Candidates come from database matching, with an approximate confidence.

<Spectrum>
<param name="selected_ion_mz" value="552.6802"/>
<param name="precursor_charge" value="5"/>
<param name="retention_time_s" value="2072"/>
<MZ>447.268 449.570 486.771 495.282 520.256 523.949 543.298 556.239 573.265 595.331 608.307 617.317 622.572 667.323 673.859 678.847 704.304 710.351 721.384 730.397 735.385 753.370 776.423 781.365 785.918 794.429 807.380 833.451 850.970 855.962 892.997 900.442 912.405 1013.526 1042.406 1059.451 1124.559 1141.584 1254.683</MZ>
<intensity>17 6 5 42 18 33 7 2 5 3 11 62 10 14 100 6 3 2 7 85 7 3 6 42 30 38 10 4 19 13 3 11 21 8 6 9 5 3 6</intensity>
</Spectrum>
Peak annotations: {"447.268": "y4", "776.423": "y7", "495.282": "y9^2+", "617.317": "y11^2+", "673.859": "y12^2+", "449.570": "y12^3+", "730.397": "y13^2+", "794.429": "y14^2+", "850.970": "y15^2+", "520.256": "b5", "667.323": "b6", "781.365": "b7", "912.405": "b8", "1059.451": "b9", "486.771": "y9-NH3^2+", "608.307": "y11-H2O^2+", "721.384": "y13-H2O^2+", "785.918": "y14-NH3^2+", "1042.406": "b9-NH3", "753.370": "a7", "573.265": "int(PDVFN)"}
Match: AHPDVFNMM[Oxidation]LQILEDGRLTDSKGR (fairly confident, 95%)
Formula: C117H191N35O38S2; Calculated mass: 2758.3531 Da; Intensity explained: 80%; Bond coverage: 12 of 23

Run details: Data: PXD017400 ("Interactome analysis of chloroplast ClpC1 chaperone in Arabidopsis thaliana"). Sample: Arabidopsis thaliana. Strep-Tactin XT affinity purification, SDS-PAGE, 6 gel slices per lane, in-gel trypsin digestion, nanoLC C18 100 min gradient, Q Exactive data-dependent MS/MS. Conditions of this sample: material: rosette leaf, StrepTactin affinity eluate. The proteins were cleaved with trypsin. Instrument used: Q Exactive.